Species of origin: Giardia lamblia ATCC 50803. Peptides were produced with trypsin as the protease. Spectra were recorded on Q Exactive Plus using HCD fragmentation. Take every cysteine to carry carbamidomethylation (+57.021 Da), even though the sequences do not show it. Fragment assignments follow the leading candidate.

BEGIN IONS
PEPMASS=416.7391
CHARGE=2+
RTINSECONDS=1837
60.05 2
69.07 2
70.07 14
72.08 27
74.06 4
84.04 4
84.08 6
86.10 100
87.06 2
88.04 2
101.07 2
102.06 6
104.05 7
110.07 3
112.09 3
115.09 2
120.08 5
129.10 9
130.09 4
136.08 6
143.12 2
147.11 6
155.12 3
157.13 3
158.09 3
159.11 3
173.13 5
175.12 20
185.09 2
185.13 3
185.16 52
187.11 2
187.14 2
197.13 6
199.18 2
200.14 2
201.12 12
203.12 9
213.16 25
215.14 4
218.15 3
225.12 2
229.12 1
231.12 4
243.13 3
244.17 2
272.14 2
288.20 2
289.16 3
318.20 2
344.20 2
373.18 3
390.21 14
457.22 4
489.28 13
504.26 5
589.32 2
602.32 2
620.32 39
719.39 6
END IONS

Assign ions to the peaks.
175.12 (y1 +R), 289.16 (y3 +GG), 390.21 (y4 +T), 489.28 (y5 +V), 620.32 (y6 +M), 719.39 (y7 +V), 213.16 (b2 +IV), 344.20 (b3 +M), 158.09 (y1-NH3), 272.14 (y3-NH3), 373.18 (y4-NH3), 185.16 (a2), 173.13 (int VT-CO), 201.12 (int VT), 203.12 (int VM-CO), 231.12 (int VM), 72.08 (immonium V), 74.06 (immonium T), 86.10 (immonium L/I), 104.05 (immonium M), 112.09 (immonium R-NH3)

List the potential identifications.
IVMVTGGR
Match probability: 0.99